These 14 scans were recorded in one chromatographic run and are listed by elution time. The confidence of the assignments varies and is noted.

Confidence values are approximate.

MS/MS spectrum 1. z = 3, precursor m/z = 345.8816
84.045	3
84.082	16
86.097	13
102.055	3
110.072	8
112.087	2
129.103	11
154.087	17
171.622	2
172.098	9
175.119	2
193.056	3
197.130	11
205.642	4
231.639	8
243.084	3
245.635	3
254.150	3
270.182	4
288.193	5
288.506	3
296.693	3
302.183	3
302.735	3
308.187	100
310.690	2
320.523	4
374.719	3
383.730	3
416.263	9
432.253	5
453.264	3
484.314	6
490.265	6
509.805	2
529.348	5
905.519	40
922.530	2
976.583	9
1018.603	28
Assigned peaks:
- y3, 416.26
- y4, 529.35
- b4²⁺, 254.15
- b5²⁺, 310.69
- b6²⁺, 374.72
- b4-NH3, 490.27
- b4-NH3²⁺, 245.64
- b5-NH3²⁺, 302.18
- Q-NH3 immonium, 84.05
- L/I immonium, 86.10
- H immonium, 110.07
- R-NH3 immonium, 112.09
Suggested sequence: RRGHIQRL [fairly high, 90%]

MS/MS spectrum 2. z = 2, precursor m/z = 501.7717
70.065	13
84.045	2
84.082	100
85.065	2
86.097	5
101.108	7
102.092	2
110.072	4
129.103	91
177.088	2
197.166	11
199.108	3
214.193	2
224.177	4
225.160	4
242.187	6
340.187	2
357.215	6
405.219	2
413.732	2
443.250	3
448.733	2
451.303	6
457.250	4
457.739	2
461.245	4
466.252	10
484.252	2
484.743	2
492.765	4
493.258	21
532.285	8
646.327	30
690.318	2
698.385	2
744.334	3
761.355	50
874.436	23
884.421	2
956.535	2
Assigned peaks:
- y2, 177.09
- y4, 461.25
- y5, 532.29
- y6, 646.33
- y7, 761.36
- y8, 874.44
- b2, 242.19
- b3, 357.22
- b7²⁺, 413.73
- b8²⁺, 457.25
- y7-NH3, 744.33
- b2-H2O, 224.18
- b2-NH3, 225.16
- b3-NH3, 340.19
- b7-NH3²⁺, 405.22
- b8-NH3²⁺, 448.73
- a1, 101.11
- a2, 214.19
- p-H2O²⁺, 492.77
- p-NH3²⁺, 493.26
- Q-NH3 immonium, 84.05
- K-NH3 immonium, 84.08
- L/I immonium, 86.10
Suggested sequence: KLDNARQSA [high, 99%]

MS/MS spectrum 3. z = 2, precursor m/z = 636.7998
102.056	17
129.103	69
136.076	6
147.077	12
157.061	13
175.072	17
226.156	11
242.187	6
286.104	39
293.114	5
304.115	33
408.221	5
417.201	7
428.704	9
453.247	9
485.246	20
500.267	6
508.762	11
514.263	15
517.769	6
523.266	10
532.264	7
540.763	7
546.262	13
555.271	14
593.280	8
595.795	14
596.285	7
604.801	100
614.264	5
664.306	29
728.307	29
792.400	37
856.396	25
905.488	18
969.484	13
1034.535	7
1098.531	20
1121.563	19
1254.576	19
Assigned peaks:
- y4, 614.26
- y5, 728.31
- y6, 856.40
- y6²⁺, 428.70
- y7, 969.48
- y7²⁺, 485.25
- y8, 1098.53
- y9²⁺, 593.28
- b2, 175.07
- b3, 304.12
- b4, 417.20
- b7²⁺, 408.22
- b9²⁺, 546.26
- y2-H2O, 293.11
- y5-CH4SO, 664.31
- y6-CH4SO, 792.40
- y7-CH4SO, 905.49
- y7-CH4SO²⁺, 453.25
- y8-CH4SO, 1034.54
- y8-H2O²⁺, 540.76
- y9-CH4SO, 1121.56
- b2-H2O, 157.06
- b3-H2O, 286.10
- a2, 147.08
- p-CH4SO²⁺, 604.80
- E immonium, 102.06
- Y immonium, 136.08
Suggested sequence: SSELKNRM(+15.99)EY [high, 99%]

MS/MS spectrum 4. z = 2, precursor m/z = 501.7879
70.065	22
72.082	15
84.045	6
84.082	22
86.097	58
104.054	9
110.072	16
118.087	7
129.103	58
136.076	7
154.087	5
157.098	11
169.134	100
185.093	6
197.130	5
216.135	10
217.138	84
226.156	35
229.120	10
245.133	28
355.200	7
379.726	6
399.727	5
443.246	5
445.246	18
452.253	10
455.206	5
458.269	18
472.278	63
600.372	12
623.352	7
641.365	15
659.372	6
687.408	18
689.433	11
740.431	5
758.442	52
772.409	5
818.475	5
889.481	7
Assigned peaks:
- y1, 118.09
- y4, 472.28
- y5, 600.37
- y6, 687.41
- y7, 758.44
- y7²⁺, 379.73
- y8, 889.48
- y8²⁺, 445.25
- b2, 245.13
- b8²⁺, 443.25
- y2-H2O, 229.12
- y7-H2O, 740.43
- a2, 217.14
- int(SK), 216.14
- int(KP), 226.16
- int(PKE), 355.20
- P immonium, 70.07
- V immonium, 72.08
- E-H2O immonium, 84.05
- K-NH3 immonium, 84.08
- L/I immonium, 86.10
- M immonium, 104.05
Suggested sequence: LMASKPKEV [high, 99%]

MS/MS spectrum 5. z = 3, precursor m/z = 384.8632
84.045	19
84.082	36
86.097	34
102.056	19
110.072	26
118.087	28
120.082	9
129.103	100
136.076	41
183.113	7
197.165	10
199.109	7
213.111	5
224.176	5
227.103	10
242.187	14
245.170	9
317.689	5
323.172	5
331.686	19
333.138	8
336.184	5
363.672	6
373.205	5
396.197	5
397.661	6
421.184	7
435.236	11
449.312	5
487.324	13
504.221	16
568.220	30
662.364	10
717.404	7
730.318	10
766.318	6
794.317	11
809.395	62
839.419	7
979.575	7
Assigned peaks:
- y1, 118.09
- b2, 242.19
- b6, 662.36
- b6²⁺, 331.69
- b7, 809.40
- b2-H2O, 224.18
- b6-NH3²⁺, 323.17
- b7-H2O²⁺, 396.20
- int(PEGH), 421.18
- int(PEGHM(+15.99)), 568.22
- E-H2O immonium, 84.05
- K-NH3 immonium, 84.08
- L/I immonium, 86.10
- E immonium, 102.06
- H immonium, 110.07
Suggested sequence: KLPEGHM(+15.99)PEV [fairly high, 90%]

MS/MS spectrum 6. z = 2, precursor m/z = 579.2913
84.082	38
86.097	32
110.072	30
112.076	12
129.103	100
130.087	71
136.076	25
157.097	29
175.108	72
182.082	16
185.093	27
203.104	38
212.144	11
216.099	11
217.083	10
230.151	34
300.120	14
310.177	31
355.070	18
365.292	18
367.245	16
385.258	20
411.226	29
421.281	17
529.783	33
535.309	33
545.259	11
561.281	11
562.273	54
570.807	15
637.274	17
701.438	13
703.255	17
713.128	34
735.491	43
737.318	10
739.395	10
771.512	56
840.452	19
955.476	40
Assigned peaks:
- y1, 182.08
- y2, 310.18
- y3, 411.23
- y6, 739.40
- y7, 840.45
- y8, 955.48
- b2, 203.10
- b2-H2O, 185.09
- b3-H2O, 300.12
- a2, 175.11
- K-NH3 immonium, 84.08
- L/I immonium, 86.10
- Y immonium, 136.08
Suggested sequence: TTDTTNITKY [high, 99%]

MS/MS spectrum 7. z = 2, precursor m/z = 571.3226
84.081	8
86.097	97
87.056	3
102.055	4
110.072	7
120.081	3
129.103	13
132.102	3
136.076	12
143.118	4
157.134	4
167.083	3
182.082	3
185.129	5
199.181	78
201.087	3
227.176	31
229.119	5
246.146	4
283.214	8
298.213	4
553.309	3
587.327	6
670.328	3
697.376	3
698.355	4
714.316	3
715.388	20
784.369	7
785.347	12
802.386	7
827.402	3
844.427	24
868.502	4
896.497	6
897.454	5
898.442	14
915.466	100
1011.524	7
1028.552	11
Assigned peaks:
- y1, 132.10
- y2, 246.15
- y5, 587.33
- y6, 715.39
- y7, 844.43
- y8, 915.47
- y9, 1028.55
- b2, 227.18
- b3, 298.21
- b8, 896.50
- y2-NH3, 229.12
- y6-NH3, 698.36
- y7-NH3, 827.40
- y8-H2O, 897.45
- y8-NH3, 898.44
- y9-NH3, 1011.52
- a2, 199.18
- a8, 868.50
- int(LA-CO), 157.13
- int(LA), 185.13
- int(AE), 201.09
- L/I immonium, 86.10
- N immonium, 87.06
- E immonium, 102.06
Suggested sequence: LLAEQRGQNL [high, 99%]

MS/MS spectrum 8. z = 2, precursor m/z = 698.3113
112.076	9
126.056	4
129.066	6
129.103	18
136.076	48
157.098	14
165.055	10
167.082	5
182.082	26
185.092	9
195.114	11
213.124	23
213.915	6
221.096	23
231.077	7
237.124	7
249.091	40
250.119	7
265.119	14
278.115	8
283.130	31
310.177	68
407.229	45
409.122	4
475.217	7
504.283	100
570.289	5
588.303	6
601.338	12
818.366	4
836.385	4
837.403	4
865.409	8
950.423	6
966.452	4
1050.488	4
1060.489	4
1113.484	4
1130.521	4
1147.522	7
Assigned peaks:
- y1, 182.08
- y2, 283.13
- y9, 1060.49
- y10, 1147.52
- b2, 249.09
- b8, 836.39
- b9, 950.42
- b10, 1113.48
- y2-H2O, 265.12
- y10-NH3, 1130.52
- b2-CH4SO, 185.09
- b2-H2O, 231.08
- b8-H2O, 818.37
- a2, 221.10
- Y immonium, 136.08
Suggested sequence: M(+15.99)TSGSDKINYTY [high, 99%]

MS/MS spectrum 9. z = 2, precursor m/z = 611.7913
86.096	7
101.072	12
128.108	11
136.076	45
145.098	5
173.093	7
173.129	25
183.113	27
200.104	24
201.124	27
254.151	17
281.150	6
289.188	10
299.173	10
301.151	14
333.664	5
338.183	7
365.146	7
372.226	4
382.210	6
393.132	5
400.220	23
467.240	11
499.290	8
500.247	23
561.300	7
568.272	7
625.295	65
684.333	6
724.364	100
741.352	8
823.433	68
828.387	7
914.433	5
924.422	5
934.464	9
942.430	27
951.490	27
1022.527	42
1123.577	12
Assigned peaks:
- y2, 281.15
- b4, 500.25
- b6, 684.33
- b7, 741.35
- b8, 828.39
- b9, 942.43
- b6-H2O²⁺, 333.66
- b9-H2O, 924.42
- a9, 914.43
- L/I immonium, 86.10
- Y immonium, 136.08
Suggested sequence: RLDDPSGSNYV [high, 99%]
Likely interfering peptide: VTAQVVGTERY/2 at m/z 611.83, with b2 201.12, y2 338.18, b4 400.22, b5 499.29, y4 568.27, y5 625.30, y6 724.36, y7 823.43, y8 951.49, y9 1022.53, y10 1123.58

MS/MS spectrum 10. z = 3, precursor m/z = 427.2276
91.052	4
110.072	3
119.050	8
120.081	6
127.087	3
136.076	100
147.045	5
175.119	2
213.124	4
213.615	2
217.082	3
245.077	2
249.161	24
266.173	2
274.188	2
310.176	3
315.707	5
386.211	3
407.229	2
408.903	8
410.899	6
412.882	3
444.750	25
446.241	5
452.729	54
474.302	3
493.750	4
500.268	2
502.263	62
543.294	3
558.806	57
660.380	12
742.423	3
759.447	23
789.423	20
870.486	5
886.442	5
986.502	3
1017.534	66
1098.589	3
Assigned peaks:
- y2, 274.19
- y4, 474.30
- y5²⁺, 315.71
- y6, 759.45
- y7²⁺, 444.75
- y8²⁺, 502.26
- y9²⁺, 558.81
- y6-NH3, 742.42
- y7-H2O, 870.49
- y8-NH3, 986.50
- y8-NH3²⁺, 493.75
- y9-H2O, 1098.59
- a2, 249.16
- int(DE-CO), 217.08
- int(DE), 245.08
- Y immonium, 136.08
Suggested sequence: YLDEERTVRV [high, 99%]

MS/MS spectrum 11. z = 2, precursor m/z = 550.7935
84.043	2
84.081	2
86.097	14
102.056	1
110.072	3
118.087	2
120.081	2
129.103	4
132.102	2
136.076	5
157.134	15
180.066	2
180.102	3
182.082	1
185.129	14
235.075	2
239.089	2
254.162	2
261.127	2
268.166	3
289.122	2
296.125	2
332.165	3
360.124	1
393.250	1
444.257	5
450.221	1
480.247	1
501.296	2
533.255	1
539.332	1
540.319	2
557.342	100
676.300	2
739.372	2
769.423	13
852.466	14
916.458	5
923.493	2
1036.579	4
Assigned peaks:
- y1, 132.10
- y5, 557.34
- y7, 769.42
- y8, 916.46
- b2, 185.13
- b3, 332.17
- y5-H2O, 539.33
- y5-NH3, 540.32
- y8-CH4SO, 852.47
- y8-NH3²⁺, 450.22
- b3-CH4SO, 268.17
- b5-CH4SO, 480.25
- a2, 157.13
- int(PR), 254.16
- int(LM(+15.99)), 261.13
- int(M(+15.99)PD), 360.12
- L/I immonium, 86.10
Suggested sequence: ALM(+15.99)PDPRATI [fairly high, 90%]

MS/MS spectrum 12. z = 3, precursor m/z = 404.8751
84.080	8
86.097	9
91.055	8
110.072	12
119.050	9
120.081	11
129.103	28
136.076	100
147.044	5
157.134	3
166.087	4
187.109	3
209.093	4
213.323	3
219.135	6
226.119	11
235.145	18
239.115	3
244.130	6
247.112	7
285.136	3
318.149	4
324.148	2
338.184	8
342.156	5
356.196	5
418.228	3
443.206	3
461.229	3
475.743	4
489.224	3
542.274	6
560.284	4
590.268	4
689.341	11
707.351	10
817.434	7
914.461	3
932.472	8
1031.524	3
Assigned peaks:
- y2, 219.14
- y3, 356.20
- y5, 560.28
- y6, 707.35
- y7²⁺, 418.23
- y8²⁺, 475.74
- y3-H2O, 338.18
- y5-H2O, 542.27
- y6-H2O, 689.34
- y7-H2O, 817.43
- y8-H2O, 932.47
- y9-H2O, 1031.52
- a2, 235.15
- int(HT), 239.12
- int(DK), 244.13
- int(FH), 285.14
- int(GFH), 342.16
- int(GFHT), 443.21
- int(FGFH), 489.22
- K-NH3 immonium, 84.08
- H immonium, 110.07
- F immonium, 120.08
- Y immonium, 136.08
Suggested sequence: YVDKFGFHTV [high, 99%]

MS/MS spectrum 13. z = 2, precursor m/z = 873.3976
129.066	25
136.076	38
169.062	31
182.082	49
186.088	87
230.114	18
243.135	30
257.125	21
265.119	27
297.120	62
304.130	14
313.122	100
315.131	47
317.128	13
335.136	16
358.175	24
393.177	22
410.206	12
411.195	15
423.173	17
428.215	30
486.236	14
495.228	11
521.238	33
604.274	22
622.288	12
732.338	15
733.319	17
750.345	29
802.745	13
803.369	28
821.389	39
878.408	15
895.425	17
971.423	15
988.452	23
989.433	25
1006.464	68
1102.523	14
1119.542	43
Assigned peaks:
- y1, 182.08
- y2, 313.12
- b2, 265.12
- b4, 393.18
- b5, 521.24
- b6, 622.29
- b7, 750.35
- b8, 821.39
- b9, 878.41
- b10, 1006.46
- b11, 1119.54
- y3-H2O, 423.17
- b3-H2O, 304.13
- b6-H2O, 604.27
- b7-H2O, 732.34
- b7-NH3, 733.32
- b8-H2O, 803.37
- b10-H2O, 988.45
- b10-NH3, 989.43
- b11-NH3, 1102.52
- int(GA), 129.07
- int(GQ), 186.09
- int(QT), 230.11
- int(IE), 243.14
- int(GAQ), 257.13
- int(EGQ-H2O), 297.12
- int(EGQ), 315.13
- int(GQM), 317.13
- int(QTQ), 358.18
- int(GQIE), 428.22
- Y immonium, 136.08
Suggested sequence: YTGAQTQAGQIEGQMY [high, 99%]

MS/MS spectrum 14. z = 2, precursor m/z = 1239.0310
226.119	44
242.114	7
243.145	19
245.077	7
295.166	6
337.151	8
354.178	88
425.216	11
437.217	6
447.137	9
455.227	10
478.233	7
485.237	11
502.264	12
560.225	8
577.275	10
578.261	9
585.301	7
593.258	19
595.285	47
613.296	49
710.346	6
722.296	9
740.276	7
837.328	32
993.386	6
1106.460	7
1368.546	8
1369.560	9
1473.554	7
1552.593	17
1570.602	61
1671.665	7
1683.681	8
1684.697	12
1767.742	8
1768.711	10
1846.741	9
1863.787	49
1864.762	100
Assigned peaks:
- y2, 295.17
- y17, 1864.76
- b5, 485.24
- b6, 613.30
- b7, 710.35
- y17-H2O, 1846.74
- b3-H2O, 242.11
- b6-H2O, 595.29
- a6, 585.30
- int(PQQ), 354.18
- int(APQQ), 425.22
- int(DEDS), 447.14
- int(PPGPE), 478.23
- int(PPGPED), 593.26
Suggested sequence: TSAPQQPPGPEDEDSSLDESDLY [low, 60%]; alternatively none of these [low, 40%]

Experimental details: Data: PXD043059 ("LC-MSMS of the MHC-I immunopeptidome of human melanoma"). Sample: Homo sapiens. The sample: extract: MHC class I immunoprecipitated peptides. There was no protease digestion in this experiment. Acquisition instrument: orbitrap.